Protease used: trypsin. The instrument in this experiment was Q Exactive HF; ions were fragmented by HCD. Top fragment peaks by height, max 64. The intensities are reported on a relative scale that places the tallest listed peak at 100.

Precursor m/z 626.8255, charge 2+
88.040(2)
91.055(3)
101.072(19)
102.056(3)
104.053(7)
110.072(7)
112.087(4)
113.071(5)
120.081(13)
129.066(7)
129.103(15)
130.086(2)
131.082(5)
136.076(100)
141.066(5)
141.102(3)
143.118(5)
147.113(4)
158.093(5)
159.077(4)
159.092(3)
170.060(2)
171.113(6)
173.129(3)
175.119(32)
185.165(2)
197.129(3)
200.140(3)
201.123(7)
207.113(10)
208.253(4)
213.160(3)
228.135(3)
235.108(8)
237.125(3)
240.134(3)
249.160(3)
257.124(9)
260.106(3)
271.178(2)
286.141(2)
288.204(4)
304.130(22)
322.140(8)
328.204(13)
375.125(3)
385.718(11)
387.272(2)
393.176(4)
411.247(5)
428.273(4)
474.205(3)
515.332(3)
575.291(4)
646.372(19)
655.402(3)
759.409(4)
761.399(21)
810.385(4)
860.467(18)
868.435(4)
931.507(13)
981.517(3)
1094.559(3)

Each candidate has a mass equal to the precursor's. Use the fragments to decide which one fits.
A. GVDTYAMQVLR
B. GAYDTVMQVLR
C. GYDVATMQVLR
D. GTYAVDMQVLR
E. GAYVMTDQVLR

D
The counts of b and y ions that match are 6 for A, 6 for B, 5 for C, 12 for D and 5 for E.

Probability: 0.99
Explained peaks: imm D 88.040 | imm Q 101.072 | imm M 104.053 | imm R-NH3 112.087 | a2 131.082 | imm Y 136.076 | b2-H2O 141.066 | internal-AV-CO 143.118 | y1-NH3 158.093 | b2 159.077 | internal-AV 171.113 | y1 175.119 | internal-VL-CO 185.165 | internal-QV-CO 200.140 | internal-YA-CO 207.113 | internal-VL 213.160 | internal-QV 228.135 | internal-YA 235.108 | internal-MQ 260.106 | y2-NH3 271.178 | internal-AVD 286.141 | y2 288.204 | b3-H2O 304.130 | b3 322.140 | y3 387.272 | b4 393.176 | internal-VDMQ 474.205 | y4 515.332 | y5 646.372 | y6 761.399 | y7 860.467 | y8 931.507 | y9 1094.559